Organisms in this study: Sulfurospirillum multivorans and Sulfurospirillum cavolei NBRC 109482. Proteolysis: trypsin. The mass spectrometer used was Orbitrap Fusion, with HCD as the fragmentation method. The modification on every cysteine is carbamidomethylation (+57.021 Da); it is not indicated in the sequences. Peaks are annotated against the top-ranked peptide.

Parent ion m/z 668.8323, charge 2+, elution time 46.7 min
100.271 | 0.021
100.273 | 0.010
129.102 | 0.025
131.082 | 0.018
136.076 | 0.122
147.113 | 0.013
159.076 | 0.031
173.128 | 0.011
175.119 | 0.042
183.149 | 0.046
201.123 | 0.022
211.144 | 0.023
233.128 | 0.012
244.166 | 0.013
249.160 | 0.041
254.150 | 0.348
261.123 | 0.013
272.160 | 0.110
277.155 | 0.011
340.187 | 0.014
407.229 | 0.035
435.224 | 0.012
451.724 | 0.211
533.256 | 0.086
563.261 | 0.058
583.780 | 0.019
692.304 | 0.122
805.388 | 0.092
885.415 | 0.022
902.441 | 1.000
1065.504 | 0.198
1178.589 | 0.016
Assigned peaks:
175.119 y1 +R
563.261 y4 +CVE
692.304 y5 +E
805.388 y6 +I
902.441 y7 +P
451.724 y7++
1065.504 y8 +Y
533.256 y8++
1178.589 y9 +I
159.076 b2 +AS
272.160 b3 +I
435.224 b4 +Y
885.415 y7-NH3
254.150 b3-H2O
131.082 a2
244.166 a3
407.229 a4
173.128 int SI-CO
183.149 int PI-CO
201.123 int SI
211.144 int PI
233.128 int YP-CO
249.160 int IY-CO
261.123 int YP
277.155 int IY
340.187 int PIE
136.076 imm. Y
Candidates:
1) ASIYPIECVER (confidence 99%)
Formula: C58H93N15O19S; Calculated monoisotopic mass: 1335.6493 Da; Precursor mass error: +0.6 ppm; Intensity explained: 97%; Cleavages seen: 7 of 10; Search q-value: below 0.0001; Source protein: Imidazoleglycerol-phosphate dehydratase (hisB, A0AA86DZ71); Position in protein: 78-88; Precursor neutral mass: 1335.650 Da; Residues the ladder does not order: A1-S2, C8-E10